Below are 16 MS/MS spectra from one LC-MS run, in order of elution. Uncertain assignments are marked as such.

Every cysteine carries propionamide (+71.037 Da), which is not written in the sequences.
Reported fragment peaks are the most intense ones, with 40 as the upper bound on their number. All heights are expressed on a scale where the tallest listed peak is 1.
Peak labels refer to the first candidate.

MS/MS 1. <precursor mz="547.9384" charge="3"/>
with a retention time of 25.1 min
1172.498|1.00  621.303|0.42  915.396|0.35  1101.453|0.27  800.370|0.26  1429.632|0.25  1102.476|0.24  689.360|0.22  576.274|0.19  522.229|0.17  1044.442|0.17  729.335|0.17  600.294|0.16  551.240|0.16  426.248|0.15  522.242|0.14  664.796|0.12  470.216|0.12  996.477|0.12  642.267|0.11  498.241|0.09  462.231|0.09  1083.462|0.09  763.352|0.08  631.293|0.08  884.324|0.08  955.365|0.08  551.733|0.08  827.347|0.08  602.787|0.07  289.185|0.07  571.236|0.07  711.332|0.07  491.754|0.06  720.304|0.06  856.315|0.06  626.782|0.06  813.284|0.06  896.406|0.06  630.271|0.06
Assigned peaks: y3 = 289.185, y4 = 426.248, y5 = 600.294, y6 = 729.335, y7 = 800.370, y8 = 915.396, y9 = 1044.442, y10 = 1101.453, y10(2+) = 551.240, y11 = 1172.498, y13(2+) = 664.796, y14 = 1429.632, y6-18 = 711.332, y10-18 = 1083.462, y15-17(2+) = 763.352
Interpretation: VLTGVAGEDAECHAAK 0.99
Formula: C68H112N20O25S | Precursor error: +6.4 ppm | Source protein: Importin-7 (IPO7, O95373) | Observed mass: 1640.793 Da

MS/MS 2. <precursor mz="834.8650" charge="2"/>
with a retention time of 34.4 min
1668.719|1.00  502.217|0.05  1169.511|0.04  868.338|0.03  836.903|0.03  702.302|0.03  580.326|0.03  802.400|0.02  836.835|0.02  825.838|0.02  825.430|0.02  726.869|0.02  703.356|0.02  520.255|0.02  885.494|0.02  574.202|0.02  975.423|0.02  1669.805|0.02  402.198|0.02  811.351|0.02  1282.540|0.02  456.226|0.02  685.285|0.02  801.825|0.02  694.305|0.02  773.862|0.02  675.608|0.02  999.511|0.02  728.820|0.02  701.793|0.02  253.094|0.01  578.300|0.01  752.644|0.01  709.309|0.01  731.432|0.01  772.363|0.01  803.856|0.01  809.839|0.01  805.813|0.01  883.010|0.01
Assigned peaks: y4 = 520.255, y5 = 694.305, y6 = 868.338, y9 = 1282.540, b4 = 502.217, b7 = 975.423, parent = 1668.719
Interpretation: KEEDWICCACQK 0.90
Formula: C69H109N19O23S3 | Precursor error: +2.9 ppm | Source protein: Myelin-associated oligodendrocyte basic protein (MOBP, Q13875) | Observed mass: 1667.715 Da

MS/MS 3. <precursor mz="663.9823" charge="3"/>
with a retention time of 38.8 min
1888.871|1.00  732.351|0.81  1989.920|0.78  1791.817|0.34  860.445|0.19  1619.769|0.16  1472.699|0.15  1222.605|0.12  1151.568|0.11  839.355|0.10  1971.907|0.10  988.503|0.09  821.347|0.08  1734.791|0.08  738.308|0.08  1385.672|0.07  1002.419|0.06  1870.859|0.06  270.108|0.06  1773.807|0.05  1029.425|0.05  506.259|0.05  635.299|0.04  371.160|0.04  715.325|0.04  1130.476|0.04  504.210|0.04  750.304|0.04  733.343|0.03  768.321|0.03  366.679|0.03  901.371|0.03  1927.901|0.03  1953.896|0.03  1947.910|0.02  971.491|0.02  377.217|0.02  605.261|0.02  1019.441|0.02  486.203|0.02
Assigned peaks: y3 = 377.217, y4 = 506.259, y5 = 635.299, y6 = 732.351, y6(2+) = 366.679, y7 = 860.445, y8 = 988.503, y9 = 1151.568, y10 = 1222.605, y11 = 1385.672, y12 = 1472.699, y13 = 1619.769, y14 = 1734.791, y15 = 1791.817, y16 = 1888.871, b4 = 371.160, b6 = 605.261, b7 = 768.321, b8 = 839.355, b9 = 1002.419, b10 = 1130.476, y6-17 = 715.325, y15-18 = 1773.807, y16-18 = 1870.859, b7-18 = 750.304, b8-18 = 821.347, parent = 1989.920, int(PGD) = 270.108, int(PGDFS) = 504.210
Interpretation: TPGDFSYAYQKPEETTR 0.99
Formula: C88H128N22O31 | Precursor error: +6.8 ppm | Source protein: Microtubule-associated protein 1B (MAP1B, P46821) | Observed mass: 1988.925 Da

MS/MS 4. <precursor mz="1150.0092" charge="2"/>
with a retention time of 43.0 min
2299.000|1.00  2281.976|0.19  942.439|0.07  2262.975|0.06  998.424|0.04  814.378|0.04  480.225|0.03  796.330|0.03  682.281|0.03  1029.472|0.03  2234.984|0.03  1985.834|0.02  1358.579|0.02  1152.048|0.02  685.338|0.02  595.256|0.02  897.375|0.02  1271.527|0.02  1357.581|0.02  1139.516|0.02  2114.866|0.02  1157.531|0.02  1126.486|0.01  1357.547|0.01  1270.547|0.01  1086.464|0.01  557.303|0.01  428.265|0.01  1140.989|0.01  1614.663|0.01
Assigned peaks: y3 = 480.225, y4 = 595.256, y5 = 682.281, y6 = 796.330, y7 = 897.375, y8 = 998.424, y11 = 1270.547, y12 = 1357.581, y14 = 1614.663, y17 = 1985.834, y18 = 2114.866, b6 = 685.338, b7 = 814.378, b8 = 942.439, b9 = 1029.472, b10 = 1157.531, b10-18 = 1139.516, parent-18(2+) = 1140.989, parent = 2299.000, y12+i = 1358.579
Interpretation: IAELEEEQSQGSTTNSDWM[+15.9949]K 0.99
Formula: C94H147N25O40S | Precursor error: +3.5 ppm | Source protein: Microtubule-associated protein 1B (MAP1B, P46821) | Observed mass: 2298.004 Da

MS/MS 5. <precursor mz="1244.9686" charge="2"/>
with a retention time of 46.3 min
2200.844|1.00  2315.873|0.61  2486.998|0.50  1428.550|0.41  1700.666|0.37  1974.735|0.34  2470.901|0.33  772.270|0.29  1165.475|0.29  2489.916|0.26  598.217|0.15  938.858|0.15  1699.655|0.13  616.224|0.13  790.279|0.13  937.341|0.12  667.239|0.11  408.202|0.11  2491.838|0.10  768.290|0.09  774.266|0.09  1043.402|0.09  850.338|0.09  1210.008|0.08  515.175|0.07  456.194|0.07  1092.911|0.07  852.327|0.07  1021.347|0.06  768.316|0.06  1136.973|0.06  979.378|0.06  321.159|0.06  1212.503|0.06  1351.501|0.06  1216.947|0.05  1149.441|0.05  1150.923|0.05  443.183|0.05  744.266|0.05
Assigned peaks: y2 = 321.159, y6 = 768.290, y8 = 1043.402, y13 = 1428.550, y15 = 1699.655, y15(2+) = 850.338, y16(2+) = 937.341, y17 = 1974.735, y19 = 2200.844, y20 = 2315.873, b4 = 515.175, b5 = 616.224, b6 = 790.279, y7-17 = 852.327, y17-17(2+) = 979.378, y20-18(2+) = 1149.441, b5-18 = 598.217, b6-18 = 772.270
Interpretation: [+42.0106]-MDPETCPCPSGGSCTCADSCK 0.90
Formula: C95H153N27O39S6 | Precursor error: +3.3 ppm | Source protein: Metallothionein-3 (MT3, P25713) | Observed mass: 2487.923 Da

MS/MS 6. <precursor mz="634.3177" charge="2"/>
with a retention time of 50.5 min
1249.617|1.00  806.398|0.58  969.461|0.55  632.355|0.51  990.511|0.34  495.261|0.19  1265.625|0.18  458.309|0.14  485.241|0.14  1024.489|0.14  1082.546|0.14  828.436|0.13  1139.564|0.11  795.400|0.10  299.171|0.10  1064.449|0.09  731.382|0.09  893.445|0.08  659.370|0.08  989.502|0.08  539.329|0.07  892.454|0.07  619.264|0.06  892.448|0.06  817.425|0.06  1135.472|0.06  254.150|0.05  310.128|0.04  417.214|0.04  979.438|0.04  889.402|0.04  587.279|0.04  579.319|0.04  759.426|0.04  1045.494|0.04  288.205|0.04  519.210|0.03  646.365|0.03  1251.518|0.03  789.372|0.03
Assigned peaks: y2 = 288.205, y4 = 458.309, y5 = 632.355, y6 = 806.398, y7 = 969.461, y7(2+) = 485.241, y8 = 1082.546, y9 = 1139.564, b3 = 299.171, y6-17 = 789.372, b5-17 = 619.264
Interpretation: QGIYCCGLLR 0.99
Formula: C54H90N16O15S2 | Precursor error: -0.4 ppm | Source protein: PiggyBac transposable element-derived protein 5 (PGBD5, Q8N414) | Observed mass: 1266.621 Da

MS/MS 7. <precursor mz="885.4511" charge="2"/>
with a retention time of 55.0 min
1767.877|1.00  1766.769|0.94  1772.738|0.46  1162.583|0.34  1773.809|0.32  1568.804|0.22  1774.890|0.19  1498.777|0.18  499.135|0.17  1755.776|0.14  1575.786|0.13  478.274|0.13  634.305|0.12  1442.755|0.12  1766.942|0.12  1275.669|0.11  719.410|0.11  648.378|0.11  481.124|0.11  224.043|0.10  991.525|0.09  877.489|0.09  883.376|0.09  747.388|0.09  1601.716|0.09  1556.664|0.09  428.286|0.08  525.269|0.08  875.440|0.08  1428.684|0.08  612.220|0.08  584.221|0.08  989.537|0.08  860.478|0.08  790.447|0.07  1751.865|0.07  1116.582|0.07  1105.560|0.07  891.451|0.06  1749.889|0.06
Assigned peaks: y5 = 634.305, y6 = 747.388, y7 = 860.478, y9 = 1116.582, y13 = 1498.777, b6 = 525.269
Interpretation: AEAGPVEQQLLQETEK 0.90
Formula: C75H124N20O29 | Precursor error: +1.9 ppm | Source protein: A-kinase anchor protein 9 (AKAP9, Q99996) | Observed mass: 1768.888 Da

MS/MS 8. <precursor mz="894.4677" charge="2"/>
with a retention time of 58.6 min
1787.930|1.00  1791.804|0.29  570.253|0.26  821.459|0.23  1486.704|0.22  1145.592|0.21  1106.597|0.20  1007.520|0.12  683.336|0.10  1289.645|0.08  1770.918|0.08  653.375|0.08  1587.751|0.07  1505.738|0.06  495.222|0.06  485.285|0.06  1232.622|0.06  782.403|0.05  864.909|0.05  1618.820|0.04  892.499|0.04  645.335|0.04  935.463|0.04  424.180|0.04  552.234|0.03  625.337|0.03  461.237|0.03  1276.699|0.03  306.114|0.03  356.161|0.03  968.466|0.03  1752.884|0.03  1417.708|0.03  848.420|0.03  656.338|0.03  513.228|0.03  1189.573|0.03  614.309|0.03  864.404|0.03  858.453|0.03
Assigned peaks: y6 = 848.420, y7 = 935.463, y9 = 1145.592, y10 = 1232.622, y11 = 1289.645, y11(2+) = 645.335, y12 = 1417.708, y13-18 = 1486.704, b7-18 = 625.337, parent = 1787.930
Interpretation: GLLSQGSPLSWEETKR 0.90
Formula: C78H126N22O26 | Precursor error: -0.3 ppm | Source protein: Glutamate--cysteine ligase catalytic subunit (GCLC, P48506) | Observed mass: 1786.921 Da

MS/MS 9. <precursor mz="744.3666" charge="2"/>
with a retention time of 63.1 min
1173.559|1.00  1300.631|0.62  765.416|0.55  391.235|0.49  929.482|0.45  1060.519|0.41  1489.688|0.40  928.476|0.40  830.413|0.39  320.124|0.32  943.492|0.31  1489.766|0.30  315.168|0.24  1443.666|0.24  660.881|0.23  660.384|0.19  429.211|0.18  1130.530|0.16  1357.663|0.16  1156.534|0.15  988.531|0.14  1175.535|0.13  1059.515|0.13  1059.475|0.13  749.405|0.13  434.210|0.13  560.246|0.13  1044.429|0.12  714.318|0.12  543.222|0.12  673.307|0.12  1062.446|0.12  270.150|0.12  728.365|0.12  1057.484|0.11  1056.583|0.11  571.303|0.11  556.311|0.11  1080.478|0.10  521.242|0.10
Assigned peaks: y3 = 391.235, y7 = 765.416, y8 = 928.476, y9 = 1059.515, y10 = 1173.559, b3 = 315.168, b4 = 429.211, b5 = 560.246, y10-17 = 1156.534, b5-17 = 543.222, b10-17 = 1080.478, y8+i = 929.482
Interpretation: SNINMYSSSLPFK 0.90
Formula: C66H102N16O21S | Precursor error: +4.1 ppm | Source protein: Ankyrin-3 (ANK3, Q12955) | Observed mass: 1486.719 Da

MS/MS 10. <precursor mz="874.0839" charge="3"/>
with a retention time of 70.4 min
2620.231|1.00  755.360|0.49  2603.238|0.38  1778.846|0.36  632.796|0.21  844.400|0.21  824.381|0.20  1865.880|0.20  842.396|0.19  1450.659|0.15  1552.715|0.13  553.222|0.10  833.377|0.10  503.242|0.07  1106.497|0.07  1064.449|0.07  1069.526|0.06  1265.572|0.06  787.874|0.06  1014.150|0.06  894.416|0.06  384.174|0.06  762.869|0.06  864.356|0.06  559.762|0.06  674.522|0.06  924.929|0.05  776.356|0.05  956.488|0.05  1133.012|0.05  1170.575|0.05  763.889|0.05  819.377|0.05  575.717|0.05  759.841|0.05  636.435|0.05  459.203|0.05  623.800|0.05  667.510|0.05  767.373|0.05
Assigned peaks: y12 = 1450.659, y15 = 1778.846, y16 = 1865.880, b6 = 755.360, b10 = 1170.575, y16-17(2+) = 924.929, b7-18 = 824.381, parent = 2620.231
Interpretation: IQDHFNSSIKQLNAEDM[+15.9949]DEIEK 0.60; else something unlisted 0.40
Observed mass: 2619.230 Da

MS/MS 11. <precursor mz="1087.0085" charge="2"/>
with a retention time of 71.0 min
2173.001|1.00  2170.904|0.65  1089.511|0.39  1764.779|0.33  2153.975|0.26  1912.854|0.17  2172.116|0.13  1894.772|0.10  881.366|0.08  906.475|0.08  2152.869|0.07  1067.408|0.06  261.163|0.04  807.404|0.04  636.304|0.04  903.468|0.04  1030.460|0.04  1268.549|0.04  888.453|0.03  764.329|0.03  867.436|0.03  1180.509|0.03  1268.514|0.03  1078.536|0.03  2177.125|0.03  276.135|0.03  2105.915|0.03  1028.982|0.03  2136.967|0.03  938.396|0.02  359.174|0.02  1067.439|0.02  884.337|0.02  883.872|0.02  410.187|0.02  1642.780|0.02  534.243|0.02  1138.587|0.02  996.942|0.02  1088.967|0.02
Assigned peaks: y4 = 534.243, y6 = 764.329, y7 = 938.396, y8 = 1067.439, y9 = 1180.509, y17 = 1912.854, y18(2+) = 1030.460, b2 = 261.163, b8 = 807.404, b9 = 906.475, b9-18 = 888.453, parent = 2173.001
Interpretation: LFFPASGSVSIECTECGQR 0.90
Formula: C93H145N25O31S2 | Precursor error: +2.1 ppm | Source protein: Deubiquitinating protein VCPIP1 (VCPIP1, Q96JH7) | Observed mass: 2172.002 Da

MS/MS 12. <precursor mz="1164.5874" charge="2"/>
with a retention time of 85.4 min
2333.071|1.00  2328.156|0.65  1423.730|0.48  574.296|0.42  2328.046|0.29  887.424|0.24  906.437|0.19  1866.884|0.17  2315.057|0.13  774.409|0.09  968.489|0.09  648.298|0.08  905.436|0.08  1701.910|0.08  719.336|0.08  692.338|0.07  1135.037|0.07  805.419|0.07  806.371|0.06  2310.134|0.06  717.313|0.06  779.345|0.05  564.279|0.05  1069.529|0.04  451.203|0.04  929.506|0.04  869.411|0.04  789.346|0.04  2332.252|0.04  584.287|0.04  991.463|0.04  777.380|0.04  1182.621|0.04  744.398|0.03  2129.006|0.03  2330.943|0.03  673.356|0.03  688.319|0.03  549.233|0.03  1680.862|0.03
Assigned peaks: y5 = 574.296, y6 = 673.356, y7 = 744.398, y13 = 1423.730, y15(2+) = 805.419, y16 = 1680.862, b5 = 549.233, b6 = 648.298, b7 = 719.336, b8 = 806.371, b9 = 905.436, b8-17 = 789.346, b9-18 = 887.424, parent = 2328.156
Interpretation: AQSFDVASVPPVAEWAVPQSSR 0.90
Formula: C104H158N28O33 | Precursor error: +2.4 ppm | Source protein: Intersectin-1 (ITSN1, Q15811) | Observed mass: 2327.160 Da

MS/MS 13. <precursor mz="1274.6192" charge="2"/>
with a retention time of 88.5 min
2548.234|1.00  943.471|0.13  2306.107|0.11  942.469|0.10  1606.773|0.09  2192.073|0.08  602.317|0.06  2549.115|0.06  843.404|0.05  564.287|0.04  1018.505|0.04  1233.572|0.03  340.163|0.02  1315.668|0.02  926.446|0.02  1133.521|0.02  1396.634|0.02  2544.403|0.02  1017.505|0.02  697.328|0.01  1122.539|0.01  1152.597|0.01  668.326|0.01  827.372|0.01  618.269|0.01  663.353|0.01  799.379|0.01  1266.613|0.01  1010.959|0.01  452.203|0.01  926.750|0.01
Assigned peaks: y4 = 564.287, y5 = 663.353, y8 = 1017.505, y10 = 1233.572, y11 = 1396.634, y13 = 1606.773, y18 = 2192.073, y19 = 2306.107, b7 = 843.404, b8 = 942.469, b10 = 1152.597, b11 = 1315.668, parent = 2548.234, int(PNQ) = 340.163
Interpretation: IENPNQFVPLYTDPQEVLEM[+15.9949]R 0.90
Formula: C113H174N28O37S | Precursor error: -3.0 ppm | Source protein: Beta-adducin (ADD2, P35612) | Observed mass: 2547.224 Da

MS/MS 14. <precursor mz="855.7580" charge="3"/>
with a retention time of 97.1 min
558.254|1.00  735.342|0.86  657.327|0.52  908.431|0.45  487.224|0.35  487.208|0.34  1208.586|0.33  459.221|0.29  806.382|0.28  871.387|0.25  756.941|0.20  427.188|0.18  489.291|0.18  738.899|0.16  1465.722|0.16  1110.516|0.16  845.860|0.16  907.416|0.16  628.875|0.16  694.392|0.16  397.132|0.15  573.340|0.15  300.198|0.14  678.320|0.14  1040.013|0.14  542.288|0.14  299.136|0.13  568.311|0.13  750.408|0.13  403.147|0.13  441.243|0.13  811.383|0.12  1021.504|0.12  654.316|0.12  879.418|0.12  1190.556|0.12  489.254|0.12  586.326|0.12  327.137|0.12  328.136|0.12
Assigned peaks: y7 = 678.320, y8 = 735.342, y9 = 806.382, y10 = 907.416, y13 = 1208.586, y16 = 1465.722, y22(2+) = 1040.013, b4 = 487.224, b5 = 558.254, b6 = 657.327, a4 = 459.221
Interpretation: [-17.0265]-QDLFAVDTQVGTVTSLTAGGSGGSWK 0.90
Formula: C112H173N29O40 | Precursor error: +5.0 ppm | Source protein: Acylamino-acid-releasing enzyme (APEH, P13798) | Observed mass: 2564.252 Da

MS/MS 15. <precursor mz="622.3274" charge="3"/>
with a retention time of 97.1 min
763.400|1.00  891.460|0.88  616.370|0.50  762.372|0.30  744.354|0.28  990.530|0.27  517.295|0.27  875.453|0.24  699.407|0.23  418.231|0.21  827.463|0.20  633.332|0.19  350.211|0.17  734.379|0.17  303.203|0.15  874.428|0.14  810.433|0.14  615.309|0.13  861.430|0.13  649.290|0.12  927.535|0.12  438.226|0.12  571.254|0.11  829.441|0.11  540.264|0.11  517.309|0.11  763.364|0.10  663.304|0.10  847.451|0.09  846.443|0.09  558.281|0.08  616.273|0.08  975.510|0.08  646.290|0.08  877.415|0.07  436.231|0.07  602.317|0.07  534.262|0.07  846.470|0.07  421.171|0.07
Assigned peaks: y3 = 303.203, y4 = 418.231, y5 = 517.295, y6 = 616.370, y7 = 763.400, y8 = 891.460, y9 = 990.530, b5 = 534.262, b6 = 633.332, b7 = 762.372, b8 = 875.453, y7-64 = 699.407, y8-64 = 827.463, y8-17 = 874.428, b6-18 = 615.309, b7-18 = 744.354, int(GFSE) = 421.171
Interpretation: LGFSEVELVQM[+15.9949]VVDGVK 0.99
Formula: C83H137N19O27S | Precursor error: -2.6 ppm | Source protein: Creatine kinase B-type (CKB, P12277) | Observed mass: 1863.960 Da

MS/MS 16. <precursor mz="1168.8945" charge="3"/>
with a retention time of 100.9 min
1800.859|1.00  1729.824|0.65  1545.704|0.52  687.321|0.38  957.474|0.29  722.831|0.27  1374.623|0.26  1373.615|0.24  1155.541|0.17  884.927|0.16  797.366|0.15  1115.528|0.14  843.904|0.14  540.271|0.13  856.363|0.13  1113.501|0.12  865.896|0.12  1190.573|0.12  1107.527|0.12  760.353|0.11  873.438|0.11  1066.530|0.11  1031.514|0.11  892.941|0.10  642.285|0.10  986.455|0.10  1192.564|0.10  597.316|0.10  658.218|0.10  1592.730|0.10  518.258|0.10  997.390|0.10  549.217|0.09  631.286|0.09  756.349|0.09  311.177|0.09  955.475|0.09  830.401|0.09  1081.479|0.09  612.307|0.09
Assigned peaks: y7 = 856.363, y10 = 1113.501, y12 = 1373.615, y12(2+) = 687.321, y13(2+) = 722.831, b9 = 873.438, b12 = 1190.573, b15 = 1545.704, b17 = 1729.824, b18 = 1800.859, y15-18(2+) = 843.904, int(PYGTV) = 518.258, y12+i = 1374.623
Interpretation: IFVGNVDGADTTPEELAALFAPYGTVM[+15.9949]SCAVMK 0.60; else IFVGNVDGADTTPEELAALFAPYGTVMSCAVM[+15.9949]K 0.30
Same sequence; the site is what is uncertain.
Source protein: RNA-binding protein 14 (RBM14, Q96PK6) | Observed mass: 3503.662 Da

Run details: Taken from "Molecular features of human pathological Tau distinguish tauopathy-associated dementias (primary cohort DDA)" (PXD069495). Taxonomy: Homo sapiens. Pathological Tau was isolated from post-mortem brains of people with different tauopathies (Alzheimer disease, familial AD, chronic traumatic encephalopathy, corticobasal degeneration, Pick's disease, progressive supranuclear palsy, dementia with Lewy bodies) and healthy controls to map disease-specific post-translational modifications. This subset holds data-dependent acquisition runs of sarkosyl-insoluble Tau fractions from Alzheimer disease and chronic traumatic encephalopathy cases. Sample conditions: material: cerebral cortex; clinical group: chronic traumatic encephalopathy; extract: sarkosyl-insoluble fraction. Proteins were subjected to digestion with trypsin. Tandem mass spectra were obtained on timsTOF Pro.